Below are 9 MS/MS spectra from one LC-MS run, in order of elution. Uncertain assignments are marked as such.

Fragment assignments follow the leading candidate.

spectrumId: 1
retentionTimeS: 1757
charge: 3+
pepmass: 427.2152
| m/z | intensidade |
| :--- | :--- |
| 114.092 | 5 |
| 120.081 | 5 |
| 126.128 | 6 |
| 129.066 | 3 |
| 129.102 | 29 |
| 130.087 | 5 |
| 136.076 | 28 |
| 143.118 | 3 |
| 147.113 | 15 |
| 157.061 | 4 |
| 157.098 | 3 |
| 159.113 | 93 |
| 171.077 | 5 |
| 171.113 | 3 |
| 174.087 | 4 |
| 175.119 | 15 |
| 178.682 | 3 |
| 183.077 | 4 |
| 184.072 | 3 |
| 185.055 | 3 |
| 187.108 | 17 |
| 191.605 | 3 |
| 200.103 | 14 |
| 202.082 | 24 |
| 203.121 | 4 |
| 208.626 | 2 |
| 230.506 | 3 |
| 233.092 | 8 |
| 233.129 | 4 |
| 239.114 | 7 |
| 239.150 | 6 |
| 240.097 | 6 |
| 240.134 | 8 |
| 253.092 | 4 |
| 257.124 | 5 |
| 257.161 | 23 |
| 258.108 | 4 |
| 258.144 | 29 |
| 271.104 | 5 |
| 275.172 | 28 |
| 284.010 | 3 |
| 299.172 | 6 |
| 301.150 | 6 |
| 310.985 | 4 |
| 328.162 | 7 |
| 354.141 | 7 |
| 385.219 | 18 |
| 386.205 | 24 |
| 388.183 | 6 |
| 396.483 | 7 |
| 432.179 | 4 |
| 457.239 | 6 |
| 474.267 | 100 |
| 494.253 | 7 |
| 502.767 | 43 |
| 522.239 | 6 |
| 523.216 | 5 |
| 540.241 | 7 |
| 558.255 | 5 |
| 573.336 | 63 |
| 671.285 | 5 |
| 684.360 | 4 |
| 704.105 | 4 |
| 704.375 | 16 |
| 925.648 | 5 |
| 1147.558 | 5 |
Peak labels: y1 +K (147.113), y2 +Q (275.172), y4 +AQ (474.267), y5 +V (573.336), y6 +M (704.375), b2 +SV (187.108), b3 +N (301.150), b4 +S (388.183), y1-H2O (129.102), y1-NH3 (130.087), y2-H2O (257.161), y2-NH3 (258.144), y3-H2O (385.219), y3-NH3 (386.205), y4-NH3 (457.239), b6-H2O (558.255), a2 (159.113), internal VA-CO (143.118), internal VA (171.113), internal NS-CO (174.087), internal NS-H2O (184.072), internal AQ (200.103), internal NS (202.082), internal QQ (257.124), internal VAQ (299.172), internal AQQ (328.162)
Putative IDs:
- SVNSSTMVAQQK (prob. 99%)
Modified residues: none
Molecular formula: C51H90N16O20S
Intensity explained: 68%
Cleavages seen: 8 of 11
Observed mass: 1278.624 Da

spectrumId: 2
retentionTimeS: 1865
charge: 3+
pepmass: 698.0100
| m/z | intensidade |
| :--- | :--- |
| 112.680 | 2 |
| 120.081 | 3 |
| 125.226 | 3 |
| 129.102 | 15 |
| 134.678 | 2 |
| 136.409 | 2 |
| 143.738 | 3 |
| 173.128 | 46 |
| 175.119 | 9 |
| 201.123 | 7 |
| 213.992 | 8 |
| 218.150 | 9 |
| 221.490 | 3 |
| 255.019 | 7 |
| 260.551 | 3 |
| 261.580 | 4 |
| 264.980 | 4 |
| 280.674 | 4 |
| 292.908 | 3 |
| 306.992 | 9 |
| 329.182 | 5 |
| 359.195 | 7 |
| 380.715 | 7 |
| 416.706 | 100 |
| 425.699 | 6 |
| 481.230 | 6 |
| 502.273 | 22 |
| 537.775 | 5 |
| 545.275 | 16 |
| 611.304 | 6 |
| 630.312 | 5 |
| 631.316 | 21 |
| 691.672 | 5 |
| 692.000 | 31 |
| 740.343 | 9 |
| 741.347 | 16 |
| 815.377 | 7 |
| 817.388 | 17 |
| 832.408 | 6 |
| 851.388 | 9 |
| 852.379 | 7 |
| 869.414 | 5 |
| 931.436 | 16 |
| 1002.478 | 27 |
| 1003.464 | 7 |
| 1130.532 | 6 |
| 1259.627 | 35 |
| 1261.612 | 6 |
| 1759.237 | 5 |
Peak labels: y1 +R (175.119), y4 +AQQ (502.273), y5 +E (631.316), y6 +W (817.388), y7 +N (931.436), y8 +A (1002.478), y10 +EK (1259.627), y10(2+) (630.312), b5(2+) (359.195), b6 +D (832.408), b6(2+) (416.706), b7(2+) +E (481.230), b8(2+) +K (545.275), b6-NH3 (815.377), precursor-H2O(3+) (691.672), precursor-NH3(3+) (692.000), internal EKA (329.182), immonium F (120.081)
Putative IDs:
- RRQFEDEKANWEAQQR selected as M+1 (prob. 90%)
Modified residues: none
Molecular formula: C88H135N31O29
Intensity explained: 60%
Cleavages seen: 9 of 15
Observed mass: 2091.008 Da (M+1 peak)

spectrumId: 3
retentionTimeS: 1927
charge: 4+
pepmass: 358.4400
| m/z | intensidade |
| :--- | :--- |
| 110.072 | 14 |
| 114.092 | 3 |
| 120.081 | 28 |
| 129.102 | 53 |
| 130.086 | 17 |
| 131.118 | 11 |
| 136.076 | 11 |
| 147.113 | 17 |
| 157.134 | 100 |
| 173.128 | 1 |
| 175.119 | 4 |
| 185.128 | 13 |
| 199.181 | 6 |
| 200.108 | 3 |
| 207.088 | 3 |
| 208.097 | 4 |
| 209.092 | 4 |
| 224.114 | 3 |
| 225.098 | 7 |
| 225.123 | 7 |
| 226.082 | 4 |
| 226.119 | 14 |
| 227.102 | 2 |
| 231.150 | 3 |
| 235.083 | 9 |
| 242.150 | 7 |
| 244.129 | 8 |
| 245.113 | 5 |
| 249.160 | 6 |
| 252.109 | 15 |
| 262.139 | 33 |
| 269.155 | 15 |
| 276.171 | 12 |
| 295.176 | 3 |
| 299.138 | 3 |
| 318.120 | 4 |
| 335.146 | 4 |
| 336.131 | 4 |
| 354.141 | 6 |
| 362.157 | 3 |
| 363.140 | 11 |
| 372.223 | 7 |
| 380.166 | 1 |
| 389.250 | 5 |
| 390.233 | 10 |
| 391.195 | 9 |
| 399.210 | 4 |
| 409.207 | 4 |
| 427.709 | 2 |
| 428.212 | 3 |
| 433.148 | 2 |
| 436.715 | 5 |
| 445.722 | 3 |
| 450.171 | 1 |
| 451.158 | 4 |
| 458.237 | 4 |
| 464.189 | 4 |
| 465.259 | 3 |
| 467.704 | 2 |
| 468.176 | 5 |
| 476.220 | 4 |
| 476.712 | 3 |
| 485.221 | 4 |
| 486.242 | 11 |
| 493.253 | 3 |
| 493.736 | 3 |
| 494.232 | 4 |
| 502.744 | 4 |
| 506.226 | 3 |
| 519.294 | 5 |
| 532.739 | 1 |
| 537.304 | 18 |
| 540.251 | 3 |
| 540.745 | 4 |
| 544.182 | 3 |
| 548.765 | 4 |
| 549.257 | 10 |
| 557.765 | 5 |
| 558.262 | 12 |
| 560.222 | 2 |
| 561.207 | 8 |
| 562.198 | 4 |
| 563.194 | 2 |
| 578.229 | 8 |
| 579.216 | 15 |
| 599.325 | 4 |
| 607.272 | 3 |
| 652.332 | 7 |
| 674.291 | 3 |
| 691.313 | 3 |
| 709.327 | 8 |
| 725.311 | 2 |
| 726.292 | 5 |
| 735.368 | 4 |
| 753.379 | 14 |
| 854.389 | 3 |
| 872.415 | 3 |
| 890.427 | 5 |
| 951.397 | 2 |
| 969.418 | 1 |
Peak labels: y1 +K (147.113), y2 +D (262.139), y3 +K (390.233), y4 +F (537.304), y4(2+) (269.155), y5 +D (652.332), y6 +T (753.379), y7(2+) +H (445.722), y8(2+) +N (502.744), b2 +AI (185.128), y1-H2O (129.102), y1-NH3 (130.086), y2-H2O (244.129), y2-NH3 (245.113), y3-H2O (372.223), y4-H2O (519.294), y6-H2O (735.368), y7-H2O(2+) (436.715), y8-H2O(2+) (493.736), y8-NH3(2+) (494.232), y9-H2O(2+) (557.765), y9-NH3(2+) (558.262), a2 (157.134), internal NH-CO (224.114), internal LQ (242.150), internal NH (252.109), internal FK (276.171), internal HTD-H2O (336.131), internal HTD (354.141), internal QNH (380.166), internal DFK (391.195), internal LQNH (493.253), internal DFKD (506.226), immonium H (110.072), immonium F (120.081)
Putative IDs:
- AILQNHTDFKDK selected as M+1 (prob. 80%)
- AILQ(deam)NHTDFKDK (prob. 5%)
Observed mass: 1429.731 Da (M+1 peak)

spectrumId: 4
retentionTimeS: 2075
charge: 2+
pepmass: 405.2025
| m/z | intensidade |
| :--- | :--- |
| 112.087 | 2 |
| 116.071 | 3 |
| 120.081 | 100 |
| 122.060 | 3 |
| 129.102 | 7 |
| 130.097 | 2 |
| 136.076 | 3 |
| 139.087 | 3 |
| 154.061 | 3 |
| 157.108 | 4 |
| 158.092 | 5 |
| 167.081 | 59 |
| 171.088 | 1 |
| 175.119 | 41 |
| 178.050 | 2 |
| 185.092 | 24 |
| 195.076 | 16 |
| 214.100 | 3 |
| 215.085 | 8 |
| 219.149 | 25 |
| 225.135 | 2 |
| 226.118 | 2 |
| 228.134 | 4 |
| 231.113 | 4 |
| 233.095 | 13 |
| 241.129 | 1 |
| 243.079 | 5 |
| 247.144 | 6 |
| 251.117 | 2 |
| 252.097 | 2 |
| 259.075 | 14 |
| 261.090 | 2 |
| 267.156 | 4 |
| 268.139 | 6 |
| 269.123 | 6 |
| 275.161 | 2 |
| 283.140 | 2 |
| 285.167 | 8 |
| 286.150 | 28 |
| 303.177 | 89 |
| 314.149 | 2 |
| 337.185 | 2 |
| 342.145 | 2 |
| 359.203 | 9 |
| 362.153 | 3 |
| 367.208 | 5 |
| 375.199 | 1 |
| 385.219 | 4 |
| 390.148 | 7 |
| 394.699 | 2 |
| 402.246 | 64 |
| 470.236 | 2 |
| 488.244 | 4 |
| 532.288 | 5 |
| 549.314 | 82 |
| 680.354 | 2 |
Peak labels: y1 +R (175.119), y2 +Q (303.177), y3 +V (402.246), y4 +F (549.314), y4(2+) (275.161), y5 +M (680.354), b2 +Q(deam)M (261.090), y1-H2O (157.108), y1-NH3 (158.092), y2-H2O (285.167), y2-NH3 (286.150), y3-NH3 (385.219), y4-NH3 (532.288), b2-H2O (243.079), b3-H2O (390.148), a2 (233.095), internal FV-CO (219.149), internal VQ (228.134), internal FV (247.144), immonium R-NH3 (112.087), immonium F (120.081)
Putative IDs:
- Q(deam)MFVQR (prob. 99%)
Modified residues: deamidation on Q1
Molecular formula: C35H56N10O10S
Intensity explained: 70%
Cleavages seen: 5 of 5
Observed mass: 808.390 Da

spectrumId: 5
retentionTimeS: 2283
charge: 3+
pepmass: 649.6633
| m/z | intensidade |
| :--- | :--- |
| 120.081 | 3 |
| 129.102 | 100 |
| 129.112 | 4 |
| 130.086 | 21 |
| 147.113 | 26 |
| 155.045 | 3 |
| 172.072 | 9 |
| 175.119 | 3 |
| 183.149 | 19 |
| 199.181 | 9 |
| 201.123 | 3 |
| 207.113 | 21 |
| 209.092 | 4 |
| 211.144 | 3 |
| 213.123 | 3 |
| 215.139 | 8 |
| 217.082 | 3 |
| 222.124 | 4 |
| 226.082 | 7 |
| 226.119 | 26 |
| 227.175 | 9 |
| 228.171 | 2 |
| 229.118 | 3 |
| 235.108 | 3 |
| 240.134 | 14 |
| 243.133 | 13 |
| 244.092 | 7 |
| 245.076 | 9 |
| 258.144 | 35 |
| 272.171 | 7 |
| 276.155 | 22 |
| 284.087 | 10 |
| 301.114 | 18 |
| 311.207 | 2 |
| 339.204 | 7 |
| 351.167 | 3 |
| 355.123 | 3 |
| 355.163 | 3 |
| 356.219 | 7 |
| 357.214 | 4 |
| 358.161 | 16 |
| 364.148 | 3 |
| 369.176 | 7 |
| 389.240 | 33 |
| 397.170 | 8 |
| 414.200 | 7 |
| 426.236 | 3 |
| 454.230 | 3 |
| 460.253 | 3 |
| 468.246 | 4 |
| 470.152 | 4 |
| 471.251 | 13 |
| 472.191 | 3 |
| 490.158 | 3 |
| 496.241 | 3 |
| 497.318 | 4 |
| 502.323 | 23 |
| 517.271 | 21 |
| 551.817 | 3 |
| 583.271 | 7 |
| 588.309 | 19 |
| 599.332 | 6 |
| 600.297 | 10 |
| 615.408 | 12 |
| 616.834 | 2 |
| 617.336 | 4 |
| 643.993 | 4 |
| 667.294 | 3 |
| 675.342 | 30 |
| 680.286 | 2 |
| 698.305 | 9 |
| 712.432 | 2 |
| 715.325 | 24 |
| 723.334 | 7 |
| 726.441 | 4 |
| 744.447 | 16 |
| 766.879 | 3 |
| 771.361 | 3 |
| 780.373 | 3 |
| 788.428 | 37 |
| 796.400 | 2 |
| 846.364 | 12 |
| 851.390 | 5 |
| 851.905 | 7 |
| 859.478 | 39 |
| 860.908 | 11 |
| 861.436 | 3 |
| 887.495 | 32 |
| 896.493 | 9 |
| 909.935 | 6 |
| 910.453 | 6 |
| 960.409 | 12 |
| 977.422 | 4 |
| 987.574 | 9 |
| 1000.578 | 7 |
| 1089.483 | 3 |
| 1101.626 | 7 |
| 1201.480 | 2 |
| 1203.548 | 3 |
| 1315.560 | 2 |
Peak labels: y1 +K (147.113), y2 +E (276.155), y3 +L (389.240), y4 +L (502.323), y5 +I (615.408), y6 +Q(deam) (744.447), y7 +D (859.478), y8 +K (987.574), y9 +N (1101.626), y10(2+) +M (616.834), y15(2+) (909.935), b2 +KV (228.171), b3 +E (357.214), b4 +N (471.251), b5 +E (600.297), b6 +D (715.325), b6(2+) (358.161), b7 +M (846.364), b8 +N (960.409), b10 +KD (1203.548), b12(2+) +Q(deam)I (723.334), y1-H2O (129.102), y1-NH3 (130.086), y2-H2O (258.144), y6-H2O (726.441), y14-NH3(2+) (851.905), b2-NH3 (211.144), b3-H2O (339.204), b4-NH3 (454.230), b5-NH3 (583.271), b6-NH3 (698.305), b8-NH3(2+) (472.191), b11-NH3 (1315.560), b13-NH3(2+) (771.361), precursor-NH3(3+) (643.993), internal IL-CO (199.181), internal VE-CO (201.123), internal Q(deam)I-CO (215.139), internal ED-CO (217.082), internal EN-H2O (226.082), internal IL (227.175), internal VE (229.118), internal Q(deam)I (243.133), internal EN (244.092), internal ED (245.076), internal Q(deam)IL (356.219), internal NEDM (490.158)
Putative IDs:
- KVENEDMNKDQ(deam)ILLEK (prob. 99%)
Modified residues: deamidation on Q11
Molecular formula: C82H139N21O31S
Intensity explained: 58%
Cleavages seen: 15 of 15
Observed mass: 1945.968 Da

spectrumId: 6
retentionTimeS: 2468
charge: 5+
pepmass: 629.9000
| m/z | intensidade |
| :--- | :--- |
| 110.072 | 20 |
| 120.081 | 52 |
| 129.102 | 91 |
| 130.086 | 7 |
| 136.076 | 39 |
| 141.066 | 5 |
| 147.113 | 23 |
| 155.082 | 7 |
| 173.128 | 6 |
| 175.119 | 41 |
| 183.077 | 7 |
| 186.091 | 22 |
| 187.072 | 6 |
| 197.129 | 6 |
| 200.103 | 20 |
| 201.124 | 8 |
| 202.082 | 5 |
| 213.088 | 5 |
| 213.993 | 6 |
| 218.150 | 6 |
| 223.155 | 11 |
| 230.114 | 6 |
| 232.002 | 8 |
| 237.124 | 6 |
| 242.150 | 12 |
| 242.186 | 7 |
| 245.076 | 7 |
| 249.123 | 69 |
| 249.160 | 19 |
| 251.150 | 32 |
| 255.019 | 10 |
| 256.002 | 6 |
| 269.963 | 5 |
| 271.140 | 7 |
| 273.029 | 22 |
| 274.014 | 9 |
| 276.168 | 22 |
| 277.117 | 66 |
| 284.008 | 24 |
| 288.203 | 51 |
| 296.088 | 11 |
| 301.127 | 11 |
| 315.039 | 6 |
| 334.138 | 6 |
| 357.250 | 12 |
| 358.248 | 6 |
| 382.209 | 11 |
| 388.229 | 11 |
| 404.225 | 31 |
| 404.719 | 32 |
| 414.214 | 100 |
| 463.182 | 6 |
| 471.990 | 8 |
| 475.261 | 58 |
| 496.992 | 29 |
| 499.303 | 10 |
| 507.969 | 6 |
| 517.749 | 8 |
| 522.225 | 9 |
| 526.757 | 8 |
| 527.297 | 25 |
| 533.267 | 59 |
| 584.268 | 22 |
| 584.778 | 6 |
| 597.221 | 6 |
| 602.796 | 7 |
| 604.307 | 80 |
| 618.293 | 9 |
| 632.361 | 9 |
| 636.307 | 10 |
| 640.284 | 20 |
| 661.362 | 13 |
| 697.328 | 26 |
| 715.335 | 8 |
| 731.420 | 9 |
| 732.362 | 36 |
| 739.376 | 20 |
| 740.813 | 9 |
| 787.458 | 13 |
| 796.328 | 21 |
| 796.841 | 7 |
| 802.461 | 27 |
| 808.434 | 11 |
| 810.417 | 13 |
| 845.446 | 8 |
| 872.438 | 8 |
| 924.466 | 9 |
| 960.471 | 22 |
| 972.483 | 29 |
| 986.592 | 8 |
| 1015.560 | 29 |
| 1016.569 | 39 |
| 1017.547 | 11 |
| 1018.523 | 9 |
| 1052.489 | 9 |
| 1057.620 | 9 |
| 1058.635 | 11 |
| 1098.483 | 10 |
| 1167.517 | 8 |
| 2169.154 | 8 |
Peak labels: y1 +R (175.119), y3 +NV (388.229), y4 +S (475.261), y5 +E (604.307), y6 +Q (732.362), y7 +L (845.446), y8 +D (960.471), b2 +FE (277.117), b3 +G (334.138), b4 +E (463.182), b10 (1098.483), y6-NH3 (715.335), a2 (249.123), internal QPGV (382.209), internal PATHTQ (636.307), immonium H (110.072), immonium F (120.081), immonium Y (136.076)
Putative IDs:
- FEGEPATHTQPGVQLQSNTYDLQESNVR (prob. 90%)
Modified residues: none
Molecular formula: C134H205N39O49
Intensity explained: 30%
Cleavages seen: 11 of 27
Observed mass: 3144.464 Da

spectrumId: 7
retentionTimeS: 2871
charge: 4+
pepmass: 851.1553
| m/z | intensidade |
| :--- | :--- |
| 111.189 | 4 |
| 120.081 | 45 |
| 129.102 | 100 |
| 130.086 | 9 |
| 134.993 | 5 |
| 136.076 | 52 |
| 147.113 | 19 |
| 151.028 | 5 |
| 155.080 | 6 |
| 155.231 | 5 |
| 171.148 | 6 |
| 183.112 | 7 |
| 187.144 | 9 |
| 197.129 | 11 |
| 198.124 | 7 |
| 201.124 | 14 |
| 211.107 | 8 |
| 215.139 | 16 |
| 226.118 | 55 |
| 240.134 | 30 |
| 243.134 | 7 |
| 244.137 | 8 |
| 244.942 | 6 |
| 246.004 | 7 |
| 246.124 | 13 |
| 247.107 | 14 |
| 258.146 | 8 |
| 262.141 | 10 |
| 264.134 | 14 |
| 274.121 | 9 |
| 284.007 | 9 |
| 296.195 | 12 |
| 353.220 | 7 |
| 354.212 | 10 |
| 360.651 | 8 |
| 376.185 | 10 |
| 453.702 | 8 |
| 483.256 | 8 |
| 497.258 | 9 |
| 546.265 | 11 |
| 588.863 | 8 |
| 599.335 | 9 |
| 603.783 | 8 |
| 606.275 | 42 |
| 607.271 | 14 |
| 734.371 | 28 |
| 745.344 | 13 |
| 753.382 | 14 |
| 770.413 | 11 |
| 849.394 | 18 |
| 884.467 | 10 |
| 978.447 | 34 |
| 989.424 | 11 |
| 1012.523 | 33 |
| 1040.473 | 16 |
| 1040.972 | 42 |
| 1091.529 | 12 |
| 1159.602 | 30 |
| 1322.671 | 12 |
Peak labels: y1 +K (147.113), y2 +D (262.141), y3 +N (376.185), y5 +TE (606.275), y6 +K (734.371), y7 +D (849.394), y8 +E (978.447), y9 +L (1091.529), y9(2+) (546.265), y10(2+) +D (603.783), y17(2+) (1040.473), b2 +KE (258.146), b5 +LEV (599.335), b7 +NG (770.413), b9 +IE (1012.523), b10 +F (1159.602), b11 +Y (1322.671), y1-H2O (129.102), y1-NH3 (130.086), b2-H2O (240.134), b3-H2O (353.220), b7-NH3 (753.382), internal PQ-CO (198.124), internal EL-CO (215.139), internal PQ (226.118), internal EL (243.134), internal PQK (354.212), internal PQKE (483.256), immonium F (120.081), immonium Y (136.076)
Putative IDs:
- KELEVNGIEFYPQKEFDEDLEDKTENDK (prob. 99%)
Modified residues: none
Molecular formula: C149H225N35O56
Intensity explained: 70%
Cleavages seen: 15 of 27
Observed mass: 3400.592 Da

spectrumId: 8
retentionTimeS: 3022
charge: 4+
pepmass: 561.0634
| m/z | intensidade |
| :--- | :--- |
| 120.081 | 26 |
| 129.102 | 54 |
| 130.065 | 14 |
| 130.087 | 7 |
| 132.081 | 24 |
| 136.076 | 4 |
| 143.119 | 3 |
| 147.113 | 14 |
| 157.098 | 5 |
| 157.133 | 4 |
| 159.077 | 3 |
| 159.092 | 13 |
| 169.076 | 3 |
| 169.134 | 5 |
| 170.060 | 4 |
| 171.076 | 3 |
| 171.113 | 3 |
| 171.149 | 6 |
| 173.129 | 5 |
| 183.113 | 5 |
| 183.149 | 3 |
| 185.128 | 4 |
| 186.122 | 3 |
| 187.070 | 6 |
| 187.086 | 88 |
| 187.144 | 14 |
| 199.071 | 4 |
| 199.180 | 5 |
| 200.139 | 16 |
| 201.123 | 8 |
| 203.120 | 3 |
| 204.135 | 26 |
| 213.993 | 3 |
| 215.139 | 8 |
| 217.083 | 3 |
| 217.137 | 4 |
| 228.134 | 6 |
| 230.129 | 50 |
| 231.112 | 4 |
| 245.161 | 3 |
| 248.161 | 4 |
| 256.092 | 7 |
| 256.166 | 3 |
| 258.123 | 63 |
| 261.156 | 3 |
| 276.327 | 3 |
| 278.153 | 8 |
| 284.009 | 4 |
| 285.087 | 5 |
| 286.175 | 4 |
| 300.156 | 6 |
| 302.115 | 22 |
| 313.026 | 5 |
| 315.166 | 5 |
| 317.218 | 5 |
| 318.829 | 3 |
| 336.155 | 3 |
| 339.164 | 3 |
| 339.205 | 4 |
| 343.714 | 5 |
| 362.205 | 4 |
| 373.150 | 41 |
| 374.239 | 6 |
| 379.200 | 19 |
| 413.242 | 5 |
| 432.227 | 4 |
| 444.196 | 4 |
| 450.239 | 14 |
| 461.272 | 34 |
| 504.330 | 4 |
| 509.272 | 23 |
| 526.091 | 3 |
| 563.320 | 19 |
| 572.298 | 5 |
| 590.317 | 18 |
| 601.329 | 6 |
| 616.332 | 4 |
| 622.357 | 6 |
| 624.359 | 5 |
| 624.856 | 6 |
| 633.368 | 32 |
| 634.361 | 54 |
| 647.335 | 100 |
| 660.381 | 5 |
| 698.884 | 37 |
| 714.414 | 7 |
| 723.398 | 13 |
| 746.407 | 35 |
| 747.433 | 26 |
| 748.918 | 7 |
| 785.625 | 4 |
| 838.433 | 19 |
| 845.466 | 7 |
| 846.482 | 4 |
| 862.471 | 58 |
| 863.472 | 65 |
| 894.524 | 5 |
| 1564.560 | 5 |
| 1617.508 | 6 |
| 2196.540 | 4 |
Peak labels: y1 +K (147.113), y2 +G (204.135), y3 +L (317.218), y4 +G (374.239), y5 +S (461.272), y6 +E (590.317), y7 +G (647.335), y8 +V (746.407), y9 +V (845.466), b11(2+) (633.368), b12(2+) +M (698.884), y1-H2O (129.102), y1-NH3 (130.087), y2-H2O (186.122), y6-H2O (572.298), y7-H2O(2+) (315.166), b11-H2O(2+) (624.359), b11-NH3(2+) (624.856), internal GLG (228.134), internal VVG (256.166), internal FTL (362.205), immonium F (120.081)
Putative IDs:
- KSVKKGFEFTLMVVGESGLGK (prob. 99%)
Modified residues: none
Molecular formula: C102H169N25O29S
Intensity explained: 32%
Cleavages seen: 10 of 20
Observed mass: 2240.224 Da

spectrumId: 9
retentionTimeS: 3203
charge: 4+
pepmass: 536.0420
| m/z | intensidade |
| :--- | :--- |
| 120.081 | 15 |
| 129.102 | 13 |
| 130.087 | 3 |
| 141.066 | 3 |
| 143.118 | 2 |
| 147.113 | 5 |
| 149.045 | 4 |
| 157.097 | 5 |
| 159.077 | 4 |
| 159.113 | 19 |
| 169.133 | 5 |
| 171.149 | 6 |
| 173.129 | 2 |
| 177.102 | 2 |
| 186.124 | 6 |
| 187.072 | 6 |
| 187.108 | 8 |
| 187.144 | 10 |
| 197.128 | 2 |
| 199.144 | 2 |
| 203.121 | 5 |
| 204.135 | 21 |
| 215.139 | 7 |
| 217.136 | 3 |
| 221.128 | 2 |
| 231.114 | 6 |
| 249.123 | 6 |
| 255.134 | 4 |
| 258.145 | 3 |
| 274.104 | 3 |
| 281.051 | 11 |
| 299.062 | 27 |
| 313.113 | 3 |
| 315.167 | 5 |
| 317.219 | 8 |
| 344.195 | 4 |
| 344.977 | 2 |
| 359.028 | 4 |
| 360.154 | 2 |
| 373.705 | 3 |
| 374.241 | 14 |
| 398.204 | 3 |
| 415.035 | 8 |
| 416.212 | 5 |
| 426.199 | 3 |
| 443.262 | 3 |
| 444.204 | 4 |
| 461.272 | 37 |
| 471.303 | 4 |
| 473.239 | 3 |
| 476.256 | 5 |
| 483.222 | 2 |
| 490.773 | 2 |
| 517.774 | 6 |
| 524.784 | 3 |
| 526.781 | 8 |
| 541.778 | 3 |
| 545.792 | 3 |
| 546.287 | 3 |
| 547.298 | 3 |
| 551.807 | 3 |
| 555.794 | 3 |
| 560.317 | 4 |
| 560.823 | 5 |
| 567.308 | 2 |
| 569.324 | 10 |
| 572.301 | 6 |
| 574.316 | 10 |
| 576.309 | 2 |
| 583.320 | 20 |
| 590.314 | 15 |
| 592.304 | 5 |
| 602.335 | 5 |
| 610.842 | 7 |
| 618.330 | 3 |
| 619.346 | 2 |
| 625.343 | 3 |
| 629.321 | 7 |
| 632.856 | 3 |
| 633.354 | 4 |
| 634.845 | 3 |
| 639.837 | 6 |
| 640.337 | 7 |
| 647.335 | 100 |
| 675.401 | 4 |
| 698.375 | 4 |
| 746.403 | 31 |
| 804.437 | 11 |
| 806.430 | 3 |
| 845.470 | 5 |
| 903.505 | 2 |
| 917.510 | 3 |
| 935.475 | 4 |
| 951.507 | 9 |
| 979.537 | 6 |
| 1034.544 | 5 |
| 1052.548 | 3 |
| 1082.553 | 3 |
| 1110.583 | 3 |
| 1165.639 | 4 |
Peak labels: y1 +K (147.113), y2 +G (204.135), y3 +L (317.219), y3(2+) (159.113), y4 +G (374.241), y5 +S (461.272), y6 +E (590.314), y7 +G (647.335), y8 +V (746.403), y8(2+) (373.705), y9 +V (845.470), b2 +SV (187.108), b4 +KR (471.303), b6 +GF (675.401), b7 +E (804.437), b8 +F (951.507), b8(2+) (476.256), b9 +T (1052.548), b9(2+) (526.781), b10 +L (1165.639), b10(2+) (583.320), b12(2+) +MV (698.375), y1-H2O (129.102), y1-NH3 (130.087), y2-H2O (186.124), y5-H2O (443.262), y6-H2O (572.301), y7-H2O (629.321), y7-H2O(2+) (315.167), b9-H2O (1034.544), b9-H2O(2+) (517.774), b10-H2O(2+) (574.316), b11-H2O(2+) (639.837), internal VG (157.097), internal GE-CO (159.077), internal VV-CO (171.149), internal GE (187.072), internal TL-CO (187.144), internal TL-H2O (197.128), internal VV (199.144), internal MV-CO (203.121), internal TL (215.139), internal FT-CO (221.128), internal MV (231.114), internal FT (249.123), internal SGL (258.145), internal GES (274.104), immonium F (120.081), b11-H2O(2+) 13C (640.337)
Putative IDs:
- SVKRGFEFTLMVVGESGLGK (prob. 99%)
Modified residues: none
Molecular formula: C96H157N25O28S
Intensity explained: 70%
Cleavages seen: 16 of 19
Observed mass: 2140.139 Da

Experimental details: The origin of the sample is Homo sapiens. The proteins had been digested by trypsin. Frag. method: HCD.